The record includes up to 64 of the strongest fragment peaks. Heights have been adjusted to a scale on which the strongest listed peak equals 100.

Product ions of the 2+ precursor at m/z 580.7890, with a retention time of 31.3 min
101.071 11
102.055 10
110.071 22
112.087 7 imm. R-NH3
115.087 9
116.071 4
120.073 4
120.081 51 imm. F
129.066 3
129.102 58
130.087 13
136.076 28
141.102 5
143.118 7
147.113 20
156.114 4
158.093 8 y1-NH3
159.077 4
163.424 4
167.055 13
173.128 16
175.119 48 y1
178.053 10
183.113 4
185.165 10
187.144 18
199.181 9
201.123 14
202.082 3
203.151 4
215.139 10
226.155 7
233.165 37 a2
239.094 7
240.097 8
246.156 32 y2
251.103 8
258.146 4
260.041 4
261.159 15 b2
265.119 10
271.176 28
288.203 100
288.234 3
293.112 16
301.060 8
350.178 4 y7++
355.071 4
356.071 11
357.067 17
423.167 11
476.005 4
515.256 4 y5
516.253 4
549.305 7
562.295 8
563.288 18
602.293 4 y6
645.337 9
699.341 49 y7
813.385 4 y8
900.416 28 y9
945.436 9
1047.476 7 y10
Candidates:
#1 IFSNPSGPDAR - 99%
Elemental formula: C50H77N15O17
Matched intensity: 32%
Bond coverage: 8 of 10
Order not fixed by the main ion series: G7-D9

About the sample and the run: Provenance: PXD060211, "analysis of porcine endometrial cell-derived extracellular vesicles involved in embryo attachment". The sample material stems from Sus scrofa domesticus. The sample: strain: primary endometrial cells; material: extracellular vesicles from cell culture medium; medium: DMEM without fetal bovine serum. The peptides result from digestion with trypsin. Spectrometer: Q Exactive.